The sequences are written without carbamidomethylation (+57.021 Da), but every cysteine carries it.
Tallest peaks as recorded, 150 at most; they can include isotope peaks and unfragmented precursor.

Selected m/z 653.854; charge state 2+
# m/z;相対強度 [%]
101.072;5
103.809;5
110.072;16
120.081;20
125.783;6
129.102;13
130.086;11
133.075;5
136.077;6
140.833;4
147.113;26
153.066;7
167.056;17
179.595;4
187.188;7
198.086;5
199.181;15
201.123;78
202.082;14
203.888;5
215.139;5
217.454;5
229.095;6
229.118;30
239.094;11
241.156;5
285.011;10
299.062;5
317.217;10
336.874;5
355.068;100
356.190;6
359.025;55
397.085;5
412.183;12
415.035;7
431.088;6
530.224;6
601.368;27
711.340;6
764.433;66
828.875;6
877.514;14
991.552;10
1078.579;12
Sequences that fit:
1. DLSNLYGNIAVK	99%
PTMs: none
Calculated mass: 1305.6929 Da
Matched intensity: 48%
Taxon: Flavobacterium johnsoniae
Precursor neutral mass: 1305.693 Da
Order taken from the database: D1-L2, G7-I9, A10-V11
Fragment annotation:
129.102	y_1-H2O
130.086	y_1-NH3
136.077	imm. Y
147.113	y_1
201.123	a_2
202.082	int SN
229.118	b_2
317.217	y_3
356.190	int GNIA
412.183	b_4-H2O
601.368	y_6
764.433	y_7
877.514	y_8
991.552	y_9
1078.579	y_10

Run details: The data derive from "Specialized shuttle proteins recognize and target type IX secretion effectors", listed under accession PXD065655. The sample under study is from Flavobacterium johnsoniae. Sample conditions: strain: CJ1827 (streptomycin-resistant derivative of ATCC 17061); material: cell lysate; medium: Casitone Yeast Extract (CYE); extract: anti-GFP co-immunoprecipitation after DSSO cross-linking. The digestion used trypsin. The instrument in this experiment was Q Exactive Plus. Multiply charged fragments may be listed at their singly charged m/z, since the data were charge-deconvoluted.